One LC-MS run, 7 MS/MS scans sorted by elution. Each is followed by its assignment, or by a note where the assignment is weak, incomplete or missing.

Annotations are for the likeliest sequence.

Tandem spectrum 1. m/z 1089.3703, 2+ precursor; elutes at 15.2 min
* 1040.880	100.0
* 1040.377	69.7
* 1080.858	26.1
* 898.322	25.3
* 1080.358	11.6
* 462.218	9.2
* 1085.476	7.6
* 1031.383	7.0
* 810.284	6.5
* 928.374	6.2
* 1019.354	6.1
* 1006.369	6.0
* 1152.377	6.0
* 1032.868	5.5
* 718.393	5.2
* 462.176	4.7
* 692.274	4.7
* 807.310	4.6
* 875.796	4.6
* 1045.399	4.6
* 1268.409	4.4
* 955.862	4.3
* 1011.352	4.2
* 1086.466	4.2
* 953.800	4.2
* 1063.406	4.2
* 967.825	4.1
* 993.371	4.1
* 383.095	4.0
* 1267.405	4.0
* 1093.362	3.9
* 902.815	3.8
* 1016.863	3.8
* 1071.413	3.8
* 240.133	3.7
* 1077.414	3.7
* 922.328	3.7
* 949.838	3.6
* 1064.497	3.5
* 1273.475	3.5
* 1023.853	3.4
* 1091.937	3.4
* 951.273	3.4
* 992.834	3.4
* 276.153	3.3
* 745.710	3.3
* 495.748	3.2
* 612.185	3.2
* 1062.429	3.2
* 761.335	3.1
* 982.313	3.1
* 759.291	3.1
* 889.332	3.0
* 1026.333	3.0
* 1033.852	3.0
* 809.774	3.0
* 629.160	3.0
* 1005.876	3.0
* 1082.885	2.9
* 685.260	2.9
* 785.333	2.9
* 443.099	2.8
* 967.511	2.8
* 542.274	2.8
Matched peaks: 276.153: y2, 383.095: b3, 462.218: y4, 685.260: b7-H3PO4, 692.274: y6, 807.310: y7, 809.774: b15-H3PO4++, 889.332: y16-H2O++, 898.322: y16++, 902.815: b17-H3PO4++, 922.328: y8, 928.374: b9-H3PO4, 1005.876: y18++, 1006.369: y18++ isotope, 1019.354: y9-H2O, 1040.377: precursor-H3PO4++, 1040.880: precursor-H3PO4++ isotope, 1080.358: precursor-H2O++, 1080.858: precursor-NH3++, 1152.377: y10, 1267.405: y11, 1268.409: y11 isotope, 1273.475: b12-H3PO4
Candidate: S[Phospho]NTPMGDKDDDDDDDADEK, probable, 90%; alternatively SNT[Phospho]PMGDKDDDDDDDADEK, outside chance, 5%
PTMs: phosphorylation on S1
From protein: E3 ubiquitin-protein ligase UBR4 (UBR4, Q5T4S7)
Measured neutral mass: 2176.726 Da

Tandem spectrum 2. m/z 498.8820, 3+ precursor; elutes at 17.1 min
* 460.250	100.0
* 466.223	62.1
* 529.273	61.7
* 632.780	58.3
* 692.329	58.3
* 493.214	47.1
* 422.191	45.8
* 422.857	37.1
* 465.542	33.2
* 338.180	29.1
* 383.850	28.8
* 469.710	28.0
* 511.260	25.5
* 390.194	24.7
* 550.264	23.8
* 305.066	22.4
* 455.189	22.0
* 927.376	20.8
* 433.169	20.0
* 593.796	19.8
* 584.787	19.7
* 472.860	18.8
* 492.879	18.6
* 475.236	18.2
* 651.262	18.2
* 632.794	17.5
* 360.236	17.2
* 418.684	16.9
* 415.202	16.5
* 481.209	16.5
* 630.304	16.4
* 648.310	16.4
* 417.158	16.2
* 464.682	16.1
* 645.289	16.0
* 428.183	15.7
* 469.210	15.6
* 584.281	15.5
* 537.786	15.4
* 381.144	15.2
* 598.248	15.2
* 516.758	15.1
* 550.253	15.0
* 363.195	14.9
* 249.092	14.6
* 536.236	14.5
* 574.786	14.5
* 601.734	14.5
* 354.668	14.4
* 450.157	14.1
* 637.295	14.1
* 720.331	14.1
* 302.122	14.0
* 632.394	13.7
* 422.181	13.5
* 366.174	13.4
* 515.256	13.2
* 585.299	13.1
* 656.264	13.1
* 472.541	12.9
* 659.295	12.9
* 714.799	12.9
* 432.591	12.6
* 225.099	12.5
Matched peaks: 338.180: internal HSL, 363.195: y3, 415.202: y7-H3PO4++, 422.191: y10+++, 455.189: b4, 460.250: y4, 466.223: precursor-H3PO4+++, 469.210: b8-H3PO4++, 492.879: precursor-H2O+++, 493.214: precursor-NH3+++, 515.256: y9-H3PO4++, 529.273: y5-H3PO4, 550.264: b5-H2O, 632.780: y10++, 648.310: y11-H3PO4++, 692.329: y6-H3PO4, 927.376: y7
Candidate: TEHSLHYS[Phospho]PTSR, secure, 99%
PTMs: phosphorylation on S8
From protein: Breast cancer type 2 susceptibility protein (BRCA2, P51587)
Measured neutral mass: 1493.624 Da

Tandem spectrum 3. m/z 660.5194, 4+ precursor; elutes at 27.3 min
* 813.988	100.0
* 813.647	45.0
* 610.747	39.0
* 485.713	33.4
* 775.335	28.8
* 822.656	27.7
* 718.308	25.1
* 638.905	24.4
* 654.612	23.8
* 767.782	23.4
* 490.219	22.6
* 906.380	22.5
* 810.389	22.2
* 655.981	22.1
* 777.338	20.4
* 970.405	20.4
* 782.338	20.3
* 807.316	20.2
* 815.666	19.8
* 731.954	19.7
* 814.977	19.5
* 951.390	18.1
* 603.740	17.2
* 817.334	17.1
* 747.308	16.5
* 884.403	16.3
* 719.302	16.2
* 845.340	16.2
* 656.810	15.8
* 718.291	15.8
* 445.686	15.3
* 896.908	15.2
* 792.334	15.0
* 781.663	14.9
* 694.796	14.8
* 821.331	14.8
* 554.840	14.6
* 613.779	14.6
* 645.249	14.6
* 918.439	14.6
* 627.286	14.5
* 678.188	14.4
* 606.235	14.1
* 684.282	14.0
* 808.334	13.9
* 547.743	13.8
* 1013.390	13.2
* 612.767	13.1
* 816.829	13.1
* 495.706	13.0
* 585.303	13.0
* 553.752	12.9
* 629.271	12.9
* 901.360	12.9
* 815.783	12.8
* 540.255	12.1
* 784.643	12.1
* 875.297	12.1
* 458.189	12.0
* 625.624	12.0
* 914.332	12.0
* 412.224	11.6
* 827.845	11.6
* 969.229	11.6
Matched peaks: 485.713: y7++, 553.752: b10++, 684.282: b7, 718.308: y12-H3PO4++, 784.643: y19+++, 810.389: y6, 813.647: y20+++, 813.988: y20+++ isotope, 816.829: y13++, 817.334: y13++ isotope, 970.405: y7, 1013.390: y16-NH3++
Candidate: SISDGHSWHVPDS[Phospho]PSC[Carbamidomethyl]PEHHYK, uncertain, 60%; alternatively SISDGHSWHVPDSPS[Phospho]C[Carbamidomethyl]PEHHYK, outside chance, 25%
From protein: Nesprin-2 (SYNE2, Q8WXH0)
Measured neutral mass: 2638.048 Da

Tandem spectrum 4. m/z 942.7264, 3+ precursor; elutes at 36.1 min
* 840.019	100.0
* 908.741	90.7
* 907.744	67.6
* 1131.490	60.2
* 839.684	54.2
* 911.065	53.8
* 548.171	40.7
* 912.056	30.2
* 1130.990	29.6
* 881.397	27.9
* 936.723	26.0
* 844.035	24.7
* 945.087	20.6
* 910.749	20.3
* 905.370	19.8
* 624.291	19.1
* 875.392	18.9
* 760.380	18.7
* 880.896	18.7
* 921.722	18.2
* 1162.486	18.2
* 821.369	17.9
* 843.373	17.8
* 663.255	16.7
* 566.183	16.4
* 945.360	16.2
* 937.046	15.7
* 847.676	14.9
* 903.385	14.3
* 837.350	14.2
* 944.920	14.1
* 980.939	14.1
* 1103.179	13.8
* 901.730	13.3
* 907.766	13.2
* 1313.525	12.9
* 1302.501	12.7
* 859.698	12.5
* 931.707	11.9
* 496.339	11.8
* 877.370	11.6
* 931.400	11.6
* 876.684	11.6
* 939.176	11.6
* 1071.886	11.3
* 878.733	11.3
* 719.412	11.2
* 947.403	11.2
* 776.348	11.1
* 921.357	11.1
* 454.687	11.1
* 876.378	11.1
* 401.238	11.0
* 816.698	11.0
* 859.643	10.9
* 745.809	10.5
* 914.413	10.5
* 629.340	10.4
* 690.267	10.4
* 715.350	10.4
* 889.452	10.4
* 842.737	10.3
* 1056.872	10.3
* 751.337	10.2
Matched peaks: 548.171: b5-H2O, 566.183: b5, 629.340: y5, 760.380: y6, 843.373: y16-H2O++, 880.896: y17++, 881.397: y17++ isotope, 936.723: precursor-H2O+++, 937.046: precursor-NH3+++, 944.920: y18++, 1130.990: y22++, 1131.490: y22++ isotope, 1313.525: y25++
Candidate: AES[Phospho]PTPGM[Oxidation]AQGM[Oxidation]EPGAGQEGAMFVHAR, uncertain, 50%; alternatively AESPT[Phospho]PGM[Oxidation]AQGM[Oxidation]EPGAGQEGAMFVHAR, outside chance, 5%
Measured neutral mass: 2825.157 Da

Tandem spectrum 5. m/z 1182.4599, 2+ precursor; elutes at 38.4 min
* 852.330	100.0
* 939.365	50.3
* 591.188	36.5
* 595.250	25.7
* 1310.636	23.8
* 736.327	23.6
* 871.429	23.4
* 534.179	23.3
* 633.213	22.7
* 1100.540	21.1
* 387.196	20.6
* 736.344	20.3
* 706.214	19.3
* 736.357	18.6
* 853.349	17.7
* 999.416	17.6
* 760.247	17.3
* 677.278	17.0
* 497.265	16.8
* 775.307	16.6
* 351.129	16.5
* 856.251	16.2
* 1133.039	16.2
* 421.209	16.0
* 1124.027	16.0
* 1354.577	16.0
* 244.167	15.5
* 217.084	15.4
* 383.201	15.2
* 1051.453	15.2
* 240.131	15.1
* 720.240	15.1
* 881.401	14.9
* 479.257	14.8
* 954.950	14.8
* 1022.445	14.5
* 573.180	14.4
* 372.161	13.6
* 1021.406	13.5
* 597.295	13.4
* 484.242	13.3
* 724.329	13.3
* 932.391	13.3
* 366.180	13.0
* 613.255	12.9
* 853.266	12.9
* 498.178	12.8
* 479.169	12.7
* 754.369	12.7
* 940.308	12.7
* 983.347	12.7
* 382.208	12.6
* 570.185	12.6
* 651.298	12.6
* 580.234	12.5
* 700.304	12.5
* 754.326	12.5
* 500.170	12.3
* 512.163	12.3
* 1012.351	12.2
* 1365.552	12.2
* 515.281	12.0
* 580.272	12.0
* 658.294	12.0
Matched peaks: 244.167: y2, 479.169: b4, 497.265: y5-H3PO4, 595.250: y5, 633.213: b6-H2O, 720.240: b7-H2O, 754.369: y7-H3PO4, 852.330: y7, 939.365: y8, 940.308: b9, 1021.406: y9-NH3
Candidate: FSDEGDSDSALDSVSPC[Carbamidomethyl]PSS[Phospho]PK, favoured, 80%; alternatively FSDEGDSDSALDSVSPC[Carbamidomethyl]PS[Phospho]SPK, outside chance, 5%
From protein: Rho GTPase-activating protein 7 (DLC1, Q96QB1)
Measured neutral mass: 2362.905 Da

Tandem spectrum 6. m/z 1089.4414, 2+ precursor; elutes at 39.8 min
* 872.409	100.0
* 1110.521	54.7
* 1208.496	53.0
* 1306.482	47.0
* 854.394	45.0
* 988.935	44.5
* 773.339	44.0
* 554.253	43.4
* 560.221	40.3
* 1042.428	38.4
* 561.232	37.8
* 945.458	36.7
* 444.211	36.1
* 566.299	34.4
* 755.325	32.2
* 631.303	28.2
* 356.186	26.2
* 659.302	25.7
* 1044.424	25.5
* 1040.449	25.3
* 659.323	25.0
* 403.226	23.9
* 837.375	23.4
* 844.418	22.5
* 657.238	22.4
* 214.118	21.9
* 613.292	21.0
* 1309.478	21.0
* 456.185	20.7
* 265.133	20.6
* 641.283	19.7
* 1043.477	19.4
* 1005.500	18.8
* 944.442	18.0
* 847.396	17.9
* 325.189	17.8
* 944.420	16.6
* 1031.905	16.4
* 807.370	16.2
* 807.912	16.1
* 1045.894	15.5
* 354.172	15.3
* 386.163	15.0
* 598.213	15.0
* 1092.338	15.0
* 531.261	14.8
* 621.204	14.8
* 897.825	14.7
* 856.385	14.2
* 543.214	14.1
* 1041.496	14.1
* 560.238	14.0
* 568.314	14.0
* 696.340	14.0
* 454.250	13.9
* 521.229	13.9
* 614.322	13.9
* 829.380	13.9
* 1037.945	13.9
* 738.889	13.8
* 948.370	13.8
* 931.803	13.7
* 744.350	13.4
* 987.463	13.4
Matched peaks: 214.118: b2, 354.172: b4-H2O, 403.226: y3, 444.211: internal TQDV, 566.299: y4, 641.283: b7-NH3, 755.325: b8-H2O, 773.339: b8, 844.418: a9, 847.396: y7-H3PO4, 854.394: b9-H2O, 872.409: b9, 944.442: y8-H3PO4, 1040.449: precursor-H3PO4++, 1042.428: y8, 1208.496: y10-H3PO4, 1306.482: y10
Candidate: NVSAGTQDVPS[Phospho]PPS[Phospho]DYVER, probable, 90%
PTMs: phosphorylation on S11 and phosphorylation on S14
From protein: Occludin (OCLN, Q16625)
Measured neutral mass: 2176.868 Da

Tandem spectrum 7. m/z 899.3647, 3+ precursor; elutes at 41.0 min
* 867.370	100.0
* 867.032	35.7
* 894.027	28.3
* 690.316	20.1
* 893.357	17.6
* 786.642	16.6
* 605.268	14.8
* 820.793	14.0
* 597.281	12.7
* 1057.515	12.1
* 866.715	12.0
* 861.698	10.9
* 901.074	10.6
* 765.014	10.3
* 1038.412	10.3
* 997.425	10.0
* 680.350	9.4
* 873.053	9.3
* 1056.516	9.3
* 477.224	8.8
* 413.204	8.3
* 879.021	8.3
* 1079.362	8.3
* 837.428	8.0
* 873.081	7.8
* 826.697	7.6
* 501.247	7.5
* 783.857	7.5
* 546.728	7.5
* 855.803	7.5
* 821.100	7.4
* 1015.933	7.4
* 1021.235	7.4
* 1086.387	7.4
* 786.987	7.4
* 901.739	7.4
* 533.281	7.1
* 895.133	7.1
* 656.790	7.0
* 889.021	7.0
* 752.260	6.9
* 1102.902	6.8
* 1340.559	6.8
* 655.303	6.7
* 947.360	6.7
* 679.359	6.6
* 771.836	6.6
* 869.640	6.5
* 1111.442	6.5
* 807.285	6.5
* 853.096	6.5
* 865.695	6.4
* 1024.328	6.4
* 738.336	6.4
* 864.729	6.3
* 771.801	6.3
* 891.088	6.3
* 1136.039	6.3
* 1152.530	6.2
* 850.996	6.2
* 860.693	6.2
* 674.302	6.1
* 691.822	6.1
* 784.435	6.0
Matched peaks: 597.281: y11++, 605.268: b5, 690.316: y13++, 752.260: b13++, 771.801: b14-H3PO4++, 786.642: y21+++, 820.793: b14++, 855.803: b15-NH3++, 866.715: precursor-H3PO4+++, 893.357: precursor-H2O+++, 997.425: y19-H3PO4++, 1056.516: y10, 1057.515: y10 isotope, 1102.902: b20++
Candidate: [Gln->pyro-Glu]-QVQHEES[Phospho]TEGEADHSGYAGELGFR, uncertain, 40%; alternatively [Gln->pyro-Glu]-QVQHEEST[Phospho]EGEADHSGYAGELGFR, outside chance, 20%
Measured neutral mass: 2695.072 Da

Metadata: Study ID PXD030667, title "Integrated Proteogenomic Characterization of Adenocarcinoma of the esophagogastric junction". The origin of the sample is Homo sapiens. enzyme=trypsin. Tandem mass spectra were obtained on autoflex.